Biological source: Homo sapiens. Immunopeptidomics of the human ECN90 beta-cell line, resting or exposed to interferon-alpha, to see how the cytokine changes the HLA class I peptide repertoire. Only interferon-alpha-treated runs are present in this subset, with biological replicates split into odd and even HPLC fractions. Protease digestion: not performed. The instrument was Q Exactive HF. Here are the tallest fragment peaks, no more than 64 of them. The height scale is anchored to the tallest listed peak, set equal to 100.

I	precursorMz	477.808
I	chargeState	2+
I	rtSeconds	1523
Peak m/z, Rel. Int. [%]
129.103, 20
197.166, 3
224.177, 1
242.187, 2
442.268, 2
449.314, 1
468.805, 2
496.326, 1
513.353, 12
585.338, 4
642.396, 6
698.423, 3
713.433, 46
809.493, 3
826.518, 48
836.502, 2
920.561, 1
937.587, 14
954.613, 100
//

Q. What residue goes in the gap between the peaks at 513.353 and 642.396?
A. The interval measures 129.043 and matches glutamate (E), residue mass 129.043.

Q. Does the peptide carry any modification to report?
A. No modification to report.

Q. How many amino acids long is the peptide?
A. Peptide length = 8 residues.

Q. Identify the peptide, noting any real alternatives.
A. KLAEPLRK
Estimated confidence: high

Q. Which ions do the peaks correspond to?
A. 513.353: y4, 642.396: y5 +E, 713.433: y6 +A, 826.518: y7 +L, 242.187: b2 +KL, 442.268: b4 +AE, 129.103: y1-H2O, 496.326: y4-NH3, 809.493: y7-NH3, 224.177: b2-H2O, 468.805: parent-H2O++, 954.613: parent